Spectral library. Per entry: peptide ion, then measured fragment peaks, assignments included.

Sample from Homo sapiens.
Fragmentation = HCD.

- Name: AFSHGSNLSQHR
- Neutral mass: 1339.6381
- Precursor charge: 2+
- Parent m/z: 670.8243
#Mass|Int.|assignment
898.45|1.00|y8
110.07|0.86|imm H
515.33|0.85|
654.41|0.65|
557.21|0.58|
175.12|0.45|y1
518.26|0.42|y9^2
618.81|0.41|
317.18|0.39|
225.10|0.36|int SH
129.10|0.36|
841.43|0.27|y7
361.02|0.26|
191.12|0.25|a2
147.11|0.24|
562.27|0.20|y10^2+i
120.08|0.19|imm F
561.77|0.19|y10^2
813.41|0.19|
171.08|0.18|
342.22|0.16|
548.78|0.16|
1122.53|0.15|y10
842.42|0.15|
754.40|0.14|y6
360.03|0.14|
197.10|0.14|int SH-28
653.41|0.14|
881.42|0.14|y8-17
355.07|0.14|
629.41|0.13|
1035.50|0.13|y9
219.11|0.09|b2
195.09|0.08|int HG
527.27|0.08|y4
284.16|0.08|
359.03|0.08|
653.31|0.08|
130.09|0.08|
299.17|0.08|
141.07|0.08|
662.32|0.07|precursor-17^2
341.22|0.07|
635.31|0.07|y11^2
415.21|0.07|
312.18|0.07|y2
428.25|0.07|
589.35|0.07|
535.25|0.07|
152.06|0.07|
611.40|0.07|
509.74|0.07|y9-17^2
553.26|0.06|y10-17^2
440.23|0.06|y3
282.12|0.06|int SHG
762.37|0.06|
498.30|0.06|
425.19|0.06|b4-18
535.74|0.05|
737.36|0.05|y6-17
167.06|0.05|
880.43|0.05|y8-18
467.23|0.05|
167.09|0.05|int HG-28
Assignment confidence: 99%

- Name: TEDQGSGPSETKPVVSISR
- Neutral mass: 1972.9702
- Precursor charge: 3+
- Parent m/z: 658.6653
#Mass|Int.|assignment
757.46|1.00|y7
203.10|0.85|a2
750.91|0.78|y15^2
872.45|0.69|y17^2
231.10|0.65|b2
129.10|0.56|
678.88|0.42|y13^2
746.36|0.31|
806.42|0.30|y16-17^2
722.39|0.29|y14^2
175.12|0.21|y1
650.37|0.21|y12^2
346.13|0.21|b3
986.60|0.19|y9
136.08|0.19|
462.27|0.18|y4
110.07|0.17|
140.07|0.17|
147.11|0.16|
185.09|0.16|int PS
513.78|0.15|
102.06|0.14|imm E
561.34|0.14|y5
863.94|0.13|y17-17^2
101.07|0.13|imm Q
244.09|0.13|int DQ
168.07|0.13|
814.94|0.13|y16^2
706.32|0.12|
228.13|0.11|
885.55|0.10|y8
133.06|0.10|
379.23|0.10|y7^2
213.09|0.09|b2-18
936.41|0.09|
130.09|0.09|
230.15|0.09|int TK
239.11|0.09|
244.17|0.08|
545.29|0.08|
988.53|0.08|
741.90|0.08|y15-18^2
1089.59|0.08|
363.15|0.08|
917.50|0.08|
169.13|0.08|int PV-28
649.33|0.08|
835.37|0.07|
328.11|0.07|b3-18
805.93|0.07|y16-18^2
634.83|0.07|
129.07|0.07|
863.44|0.07|y17-18^2
782.44|0.07|
1079.54|0.07|
187.07|0.07|
197.13|0.07|int PV
201.12|0.06|int SI
227.07|0.06|
159.08|0.06|
718.36|0.06|
602.31|0.06|
543.28|0.06|int PSETK
449.75|0.06|
Assignment confidence: 99%

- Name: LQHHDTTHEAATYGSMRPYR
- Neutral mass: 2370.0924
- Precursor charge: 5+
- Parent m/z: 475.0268
#Mass|Int.|assignment
704.34|1.00|
605.27|0.69|
433.72|0.45|y7^2
624.27|0.45|
601.29|0.44|y10^2
565.77|0.44|y9^2
561.26|0.43|
471.63|0.43|precursor-17^5
533.50|0.42|
723.34|0.40|
561.01|0.39|
471.83|0.38|precursor-17^5+i
515.25|0.33|y8^2
533.75|0.33|
390.85|0.29|b10^3
496.21|0.29|
636.81|0.28|y11^2
533.25|0.26|
367.17|0.24|b9^3
362.17|0.24|
468.42|0.18|
565.51|0.17|
136.08|0.17|imm Y
534.24|0.16|
468.22|0.16|
472.03|0.16|precursor-17^5+2i
471.43|0.15|precursor-18^5
621.29|0.15|b11^2
803.41|0.15|
485.73|0.14|b8^2
560.76|0.14|
110.07|0.13|imm H
607.24|0.13|
471.73|0.11|
550.75|0.11|b9^2+i
550.25|0.11|b9^2
619.62|0.11|y16^3+i
585.77|0.11|b10^2
663.31|0.10|b12-18^2+i
499.23|0.09|
529.24|0.09|
671.81|0.09|b12^2
701.33|0.09|y12^2
662.81|0.08|b12-18^2
468.02|0.08|
565.26|0.08|
414.53|0.08|b11^3
659.33|0.08|
402.21|0.08|
228.13|0.07|
294.15|0.07|
664.97|0.07|y17^3
557.00|0.07|
312.64|0.06|
303.63|0.06|
242.15|0.06|b2
556.76|0.06|
468.62|0.06|
619.29|0.06|y16^3
352.67|0.05|
556.50|0.05|
528.99|0.05|
435.23|0.05|y3
357.84|0.05|
Assignment confidence: 99%

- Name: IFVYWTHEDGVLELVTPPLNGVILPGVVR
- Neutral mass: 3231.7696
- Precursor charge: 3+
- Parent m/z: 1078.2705
#Mass|Int.|assignment
665.92|1.00|y13^2
1330.83|0.51|y13
1347.64|0.15|b11
795.39|0.15|b13^2
1431.87|0.14|y14
527.33|0.13|y5
1233.77|0.11|y12
753.50|0.08|y7
909.59|0.08|y9
261.16|0.08|b2
716.44|0.08|y14^2
243.13|0.08|int LE
1023.64|0.07|y10
1589.77|0.07|b13
674.32|0.06|b11^2
640.41|0.06|y6
730.87|0.05|b12^2
1590.79|0.05|
1248.56|0.05|b10
233.17|0.04|a2
360.23|0.04|b3
951.98|0.04|b16^2
422.24|0.03|int PPLN
657.41|0.03|y13-17^2
1460.72|0.03|b12
1313.81|0.03|y13-17
660.33|0.03|
356.22|0.03|int LEL
624.79|0.03|b10^2
1329.62|0.03|b11-18
781.39|0.03|
1885.97|0.03|
1530.94|0.03|y15
175.12|0.03|y1
1191.56|0.03|b9
851.93|0.03|b14^2
201.12|0.02|int VT
738.85|0.02|
804.50|0.02|
1230.55|0.02|b10-18
691.42|0.02|
314.21|0.02|int LVT
171.11|0.02|
1801.92|0.02|b15
578.33|0.02|int PPLNGV
308.20|0.02|int PPL
617.39|0.02|y12^2
1703.85|0.02|
656.91|0.02|
1076.53|0.02|b8
215.14|0.02|int LE-28
1192.55|0.02|
1903.94|0.02|
852.57|0.02|y8
1234.54|0.02|
786.88|0.01|
120.08|0.01|imm F
1093.56|0.01|
722.35|0.01|
425.24|0.01|
523.29|0.01|b4
Assignment confidence: 99%

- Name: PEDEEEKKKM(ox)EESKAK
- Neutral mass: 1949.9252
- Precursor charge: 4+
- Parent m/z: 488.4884
#Mass|Int.|assignment
129.10|1.00|y1-18
472.49|0.34|precursor-64^4
604.29|0.34|
472.74|0.29|precursor-64^4+i
218.15|0.28|y2
147.11|0.27|y1
199.11|0.26|a2
612.63|0.25|
175.12|0.22|
591.29|0.22|
130.09|0.22|y1-17
342.13|0.19|b3
546.20|0.17|
468.23|0.16|
471.17|0.16|b4
484.23|0.14|precursor-17^4
227.10|0.14|b2
433.28|0.14|y4
467.99|0.14|
245.08|0.13|
217.08|0.13|
760.30|0.12|
618.63|0.12|y15^3
600.21|0.11|b5
187.11|0.11|
374.12|0.11|int EDE
742.29|0.11|
597.30|0.11|
200.14|0.10|y2-18
528.19|0.10|
309.14|0.10|
240.13|0.10|
380.65|0.10|
575.61|0.10|y14^3
432.24|0.09|
569.61|0.09|
483.99|0.09|precursor-18^4
199.07|0.08|
626.35|0.08|
585.62|0.08|
227.07|0.08|
774.40|0.08|y7-64
562.32|0.08|y5
565.25|0.07|
606.95|0.07|
445.58|0.07|
216.13|0.07|
611.85|0.07|y10^2
682.89|0.07|
569.81|0.07|
805.41|0.07|y13^2
333.18|0.07|
554.62|0.07|
693.31|0.06|
212.10|0.06|
547.80|0.06|y9^2
463.48|0.06|
479.26|0.06|
387.15|0.06|
240.10|0.06|
423.91|0.06|
195.08|0.06|
181.06|0.06|
813.38|0.06|
Assignment confidence: 99%

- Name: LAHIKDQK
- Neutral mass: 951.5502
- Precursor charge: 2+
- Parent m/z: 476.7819
#Mass|Int.|assignment
384.72|1.00|y6^2
175.12|0.90|
258.14|0.76|y2-17
322.19|0.75|b3
275.17|0.56|y2
678.39|0.55|b6
631.38|0.51|y5
257.16|0.41|y2-18
129.10|0.41|y1-18
420.24|0.38|y7^2
518.29|0.36|y4
110.07|0.35|imm H
239.09|0.34|
375.72|0.29|y6-18^2
435.27|0.28|b4
768.43|0.26|y6
660.38|0.25|b6-18
494.27|0.24|int HIKD
251.15|0.23|int HI
376.21|0.23|
147.11|0.22|y1
369.12|0.22|
225.04|0.20|
299.06|0.19|
390.20|0.17|y3
301.14|0.17|
295.10|0.17|
157.13|0.16|a2
223.15|0.14|int HI-28
221.08|0.14|
442.17|0.13|
411.73|0.13|y7-17^2
459.26|0.13|
130.09|0.12|y1-17
468.27|0.12|
240.13|0.11|
397.20|0.11|
167.05|0.10|
239.15|0.10|
185.13|0.07|b2
304.18|0.06|b3-18
467.78|0.06|precursor-18^2
613.36|0.06|y5-18
407.27|0.06|a4
240.10|0.06|
459.20|0.06|
175.13|0.06|
313.11|0.05|
565.31|0.05|
273.12|0.05|
149.04|0.05|
806.45|0.05|b7
258.12|0.05|
614.36|0.05|
300.06|0.04|
840.47|0.04|
159.09|0.04|
209.10|0.04|int AH
300.95|0.04|
411.23|0.04|y7-18^2
367.21|0.03|
454.97|0.03|
640.34|0.03|
257.14|0.03|
Assignment confidence: 99%